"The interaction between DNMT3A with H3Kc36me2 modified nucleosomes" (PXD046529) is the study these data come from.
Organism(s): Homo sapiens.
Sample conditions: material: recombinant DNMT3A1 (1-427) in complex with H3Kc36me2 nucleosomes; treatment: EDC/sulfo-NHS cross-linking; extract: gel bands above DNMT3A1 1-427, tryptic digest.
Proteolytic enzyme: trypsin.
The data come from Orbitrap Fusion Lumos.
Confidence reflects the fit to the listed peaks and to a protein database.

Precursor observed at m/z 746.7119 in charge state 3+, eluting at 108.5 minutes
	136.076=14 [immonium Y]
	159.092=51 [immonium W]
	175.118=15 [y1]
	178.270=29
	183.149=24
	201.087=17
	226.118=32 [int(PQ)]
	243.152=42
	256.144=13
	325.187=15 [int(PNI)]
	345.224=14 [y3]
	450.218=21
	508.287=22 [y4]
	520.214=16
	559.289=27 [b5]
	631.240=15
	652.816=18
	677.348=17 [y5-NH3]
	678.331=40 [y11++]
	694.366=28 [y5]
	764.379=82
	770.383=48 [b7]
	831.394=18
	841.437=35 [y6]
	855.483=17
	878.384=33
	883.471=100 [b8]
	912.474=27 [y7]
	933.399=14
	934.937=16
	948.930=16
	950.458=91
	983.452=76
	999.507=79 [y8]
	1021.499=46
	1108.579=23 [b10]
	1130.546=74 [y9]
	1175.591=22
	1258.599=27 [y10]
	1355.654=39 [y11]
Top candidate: KGEIMPNIPQMSAFWYAVR - 99%
Mods: none
Monoisotopic mass: 2237.1126 Da
Intensity explained: 54%
Backbone bonds with an ion: 12 of 18
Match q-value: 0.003
Protein match: Maltose/maltodextrin-binding periplasmic protein (malE, P0AEX9)
Location: 352-370
Observed mass: 2237.114 Da